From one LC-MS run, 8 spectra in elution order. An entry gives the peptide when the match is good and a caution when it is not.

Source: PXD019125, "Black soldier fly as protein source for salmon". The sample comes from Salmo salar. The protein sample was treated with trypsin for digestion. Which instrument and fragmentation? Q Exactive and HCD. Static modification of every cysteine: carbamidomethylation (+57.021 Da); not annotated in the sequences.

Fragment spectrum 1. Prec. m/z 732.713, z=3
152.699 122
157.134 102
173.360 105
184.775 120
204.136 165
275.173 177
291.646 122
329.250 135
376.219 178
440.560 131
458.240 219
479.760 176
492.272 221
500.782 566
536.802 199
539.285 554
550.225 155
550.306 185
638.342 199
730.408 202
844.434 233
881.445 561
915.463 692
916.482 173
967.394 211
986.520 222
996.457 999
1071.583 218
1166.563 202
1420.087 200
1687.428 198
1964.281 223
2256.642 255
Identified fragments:
y2 +GK: 204.136
y3 +A: 275.173
y4 +T: 376.219
y5 +Y: 539.285
y6 +V: 638.342
y9 +GGE: 881.445
y10 +D: 996.457
y12 +AV: 1166.563
b7: 844.434
b8 +A: 915.463
b8^2+: 458.240
b10^2+ +IA: 550.306
Candidate sequences:
#1 IMRKEADAIAVDGGEVYTAGK isolated at M+2 | confident, 99%

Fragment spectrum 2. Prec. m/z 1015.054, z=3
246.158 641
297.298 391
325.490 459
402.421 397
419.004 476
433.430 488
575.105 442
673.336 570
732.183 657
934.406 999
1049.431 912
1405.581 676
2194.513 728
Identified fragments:
y2 +AR: 246.158
y6: 673.336
y8 +TC: 934.406
y9 +D: 1049.431
y12 +PCV: 1405.581
Candidate sequences:
#1 TCPYNM(+15.99)EYQECGSPCVDTCSNPEAR isolated at M+2 | possible, 55%

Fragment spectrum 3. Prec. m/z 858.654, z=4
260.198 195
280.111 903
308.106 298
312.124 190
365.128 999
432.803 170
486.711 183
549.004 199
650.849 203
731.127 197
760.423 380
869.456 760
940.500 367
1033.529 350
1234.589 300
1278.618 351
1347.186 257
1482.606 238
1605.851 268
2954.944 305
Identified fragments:
y2 +LK: 260.198
y16^2+: 869.456
y18^2+ +AA: 940.500
y20^2+ +AD: 1033.529
y24^2+: 1234.589
b2 +CF: 308.106
b3 +G: 365.128
a2: 280.111
Candidate sequences:
#1 CFGFVTYSSGEEADAAMAARPHVVDGTN(+0.98)VELK isolated at M+2 | unlikely, 35%
#2 CFGFVTYSSGEEADAAMAARPHVVDGTNVELK isolated at M+3 | unlikely, 25%

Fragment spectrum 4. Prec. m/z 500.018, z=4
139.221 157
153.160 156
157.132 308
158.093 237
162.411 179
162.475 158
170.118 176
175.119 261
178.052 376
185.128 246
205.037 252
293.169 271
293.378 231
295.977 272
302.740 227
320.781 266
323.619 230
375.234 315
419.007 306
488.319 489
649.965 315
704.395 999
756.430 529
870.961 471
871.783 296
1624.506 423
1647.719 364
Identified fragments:
y1 +R: 175.119
y3 +SI: 375.234
y4 +L: 488.319
y6 +SE: 704.395
b2 +LA: 185.128
y1-NH3: 158.093
a2: 157.132
Candidate sequences:
#1 LAADDFRVKFESELSIR isolated at M+1 | probable, 90%

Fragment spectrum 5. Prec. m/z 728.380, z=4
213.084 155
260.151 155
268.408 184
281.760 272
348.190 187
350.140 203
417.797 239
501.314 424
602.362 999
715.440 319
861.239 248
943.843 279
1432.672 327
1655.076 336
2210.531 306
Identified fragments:
y5: 501.314
y6 +T: 602.362
y7 +I: 715.440
b12: 1432.672
Candidate sequences:
#1 YLRQEGLGAWEEKFTEQQITGVGLR isolated at M+2 | possible, 60%

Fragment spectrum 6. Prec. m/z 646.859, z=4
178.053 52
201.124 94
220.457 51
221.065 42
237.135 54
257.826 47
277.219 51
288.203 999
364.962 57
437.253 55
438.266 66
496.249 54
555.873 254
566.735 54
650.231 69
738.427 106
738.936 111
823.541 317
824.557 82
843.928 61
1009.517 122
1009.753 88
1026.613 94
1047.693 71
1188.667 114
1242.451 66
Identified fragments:
y2 +IR: 288.203
y9^2+: 555.873
y11^3+ +SD: 438.266
y12^2+ +Y: 738.427
b2 +SL: 201.124
b4 +VH: 437.253
y7-H2O: 823.541
b9-H2O^2+: 496.249
internal VH: 237.135
Candidate sequences:
#1 SLVHEKDEAVYSDIRVILLDIR isolated at M+1 | probable, 90%

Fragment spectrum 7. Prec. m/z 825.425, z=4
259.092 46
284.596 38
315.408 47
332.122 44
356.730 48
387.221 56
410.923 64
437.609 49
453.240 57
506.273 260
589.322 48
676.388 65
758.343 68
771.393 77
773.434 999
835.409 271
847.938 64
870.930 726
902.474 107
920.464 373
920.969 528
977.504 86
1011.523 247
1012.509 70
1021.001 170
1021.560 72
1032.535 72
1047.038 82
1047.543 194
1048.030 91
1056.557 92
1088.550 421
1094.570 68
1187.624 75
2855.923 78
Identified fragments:
y4: 506.273
y6 +GI: 676.388
y7 +P: 773.434
y7^2+: 387.221
y8 +E: 902.474
y10 +GE: 1088.550
y11 +V: 1187.624
b15^2+: 835.409
b16^2+ +A: 870.930
b17^2+ +V: 920.464
y21-H2O^2+: 1012.509
b19-H2O^2+: 1011.523
b20-H2O^2+: 1047.038
b20-NH3^2+: 1047.543
internal EE: 259.092
b17^2+ isotope: 920.969
Candidate sequences:
#1 IITVEDHYREGGLGEAVLSAVGEEPGIMVTR isolated at M+1 | probable, 90%

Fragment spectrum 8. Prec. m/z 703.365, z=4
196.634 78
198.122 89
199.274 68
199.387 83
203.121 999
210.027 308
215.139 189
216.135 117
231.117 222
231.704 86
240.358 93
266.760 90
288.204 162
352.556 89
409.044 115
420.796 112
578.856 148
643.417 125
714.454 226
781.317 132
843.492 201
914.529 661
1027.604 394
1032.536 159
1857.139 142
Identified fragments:
y2 +LR: 288.204
y5 +LIE: 643.417
y6 +A: 714.454
y7 +E: 843.492
y8 +A: 914.529
y9 +L: 1027.604
y18^2+: 1032.536
b2 +MV: 231.117
a2: 203.121
internal SK-H2O: 198.122
internal SK: 216.135
Candidate sequences:
#1 MVEIDSAGTKQDYESKLAEALIELR isolated at M+1 | probable, 90%